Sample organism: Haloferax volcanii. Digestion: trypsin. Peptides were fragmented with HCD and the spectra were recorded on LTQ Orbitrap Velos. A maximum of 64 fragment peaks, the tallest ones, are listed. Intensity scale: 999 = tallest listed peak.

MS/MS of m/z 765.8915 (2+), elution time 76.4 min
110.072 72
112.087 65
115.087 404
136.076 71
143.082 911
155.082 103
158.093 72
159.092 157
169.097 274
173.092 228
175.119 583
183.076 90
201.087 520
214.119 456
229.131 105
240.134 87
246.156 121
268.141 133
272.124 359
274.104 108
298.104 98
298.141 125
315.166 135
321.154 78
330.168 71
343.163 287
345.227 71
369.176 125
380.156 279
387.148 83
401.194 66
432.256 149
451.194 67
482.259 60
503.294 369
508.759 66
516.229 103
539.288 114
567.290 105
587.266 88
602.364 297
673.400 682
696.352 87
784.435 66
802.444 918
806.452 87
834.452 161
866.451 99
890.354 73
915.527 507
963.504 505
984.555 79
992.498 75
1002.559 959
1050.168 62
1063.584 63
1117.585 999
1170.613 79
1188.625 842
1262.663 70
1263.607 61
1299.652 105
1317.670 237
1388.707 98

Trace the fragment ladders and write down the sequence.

The precursor sits at m/z 765.8915 with charge 2+, so the neutral mass is 1529.768 Da.

y-ion ladder, read starting at the C-terminus, from H2O plus a proton (19.018):
y1 175.119: +156.101 = R
y2 246.156: +71.037 = A
y3 345.227: +99.071 = V
y4 432.256: +87.029 = S
y5 503.294: +71.038 = A
y6 602.364: +99.070 = V
y7 673.400: +71.036 = A
y8 802.444: +129.044 = E
y9 915.527: +113.083 = L/I
y10 1002.559: +87.032 = S
y11 1117.585: +115.026 = D
y12 1188.625: +71.040 = A
y13 1317.670: +129.045 = E
y14 1388.707: +71.037 = A
From the last y ion to the intact peptide (MH+): 142.07 = tentatively A + A

Reading from the N-terminal end, the b series starts at a proton (1.007):
b2 143.082: +142.075 = tentatively A + A
b3 214.119: +71.037 = A
b4 343.163: +129.044 = E

Sequence with mass gaps: (142.075 Da)AEADSLEAVASVAR. I and L are not distinguished.

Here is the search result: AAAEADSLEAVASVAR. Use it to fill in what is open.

AA weighs 142.074, for the gap of 142.075.
Its calculated mass is 1529.769 Da, and the precursor gives 1529.768.

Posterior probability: 99%
What each peak is:
- y1 +R, 175.119
- y2 +A, 246.156
- y3 +V, 345.227
- y4 +S, 432.256
- y5 +A, 503.294
- y6 +V, 602.364
- y7 +A, 673.400
- y8 +E, 802.444
- y9 +L, 915.527
- y10 +S, 1002.559
- y11 +D, 1117.585
- y12 +A, 1188.625
- y13 +E, 1317.670
- y14 +A, 1388.707
- b2 +AA, 143.082
- b3 +A, 214.119
- b4 +E, 343.163
- y1-NH3, 158.093
- y2-NH3, 229.131
- y8-H2O, 784.435
- y10-H2O, 984.555
- y12-H2O, 1170.613
- y13-H2O, 1299.652
- a2, 115.087
- a4, 315.166
- internal AE-CO, 173.092
- internal AE-H2O, 183.076
- internal AE, 201.087
- internal AAE, 272.124
- internal ADS, 274.104
- internal SLE, 330.168
- Imm-R-NH3, 112.087